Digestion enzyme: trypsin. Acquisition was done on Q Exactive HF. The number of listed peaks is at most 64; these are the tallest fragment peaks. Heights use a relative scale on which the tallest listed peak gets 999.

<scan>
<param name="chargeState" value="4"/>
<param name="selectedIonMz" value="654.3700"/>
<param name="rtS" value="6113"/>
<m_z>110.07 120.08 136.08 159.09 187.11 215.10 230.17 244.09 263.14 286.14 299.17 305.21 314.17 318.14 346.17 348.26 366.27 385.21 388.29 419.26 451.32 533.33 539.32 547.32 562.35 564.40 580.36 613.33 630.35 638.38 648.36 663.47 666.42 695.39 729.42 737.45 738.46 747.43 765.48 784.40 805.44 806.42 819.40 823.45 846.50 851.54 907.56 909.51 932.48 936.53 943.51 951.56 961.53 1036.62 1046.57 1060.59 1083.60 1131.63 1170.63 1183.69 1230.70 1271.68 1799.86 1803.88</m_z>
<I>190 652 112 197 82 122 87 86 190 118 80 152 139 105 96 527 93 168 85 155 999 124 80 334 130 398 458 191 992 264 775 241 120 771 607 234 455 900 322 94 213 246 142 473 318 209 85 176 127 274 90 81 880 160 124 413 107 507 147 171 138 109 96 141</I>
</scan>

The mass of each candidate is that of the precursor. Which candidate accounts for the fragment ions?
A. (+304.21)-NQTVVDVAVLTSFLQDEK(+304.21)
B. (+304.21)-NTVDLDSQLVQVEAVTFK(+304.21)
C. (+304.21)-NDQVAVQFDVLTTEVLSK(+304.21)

(+304.21)-NQTVVDVAVLTSFLQDEK(+304.21), labeled A. Match counts for b and y ions: 17 for A, 2 for B and 2 for C.

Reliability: 0.99
Identified fragments: imm F (120.08), internal-VD-CO (187.11), internal-VD (215.10), internal-QD (244.09), internal-DVA (286.14), cleaved tag (305.21), internal-VVD (314.17), internal-VDVA (385.21), b1 (419.26), y1 (451.32), b2 (547.32), y2-H2O (562.35), y2 (580.36), b3-H2O (630.35), b3 (648.36), y3 (695.39), b4-H2O (729.42), b4 (747.43), y4-H2O (805.44), y4-NH3 (806.42), y4 (823.45), b5 (846.50), y5 (936.53), b6-H2O (943.51), b6 (961.53), b7 (1060.59), y6 (1083.60), b8 (1131.63), y7 (1170.63), b9 (1230.70), y8 (1271.68)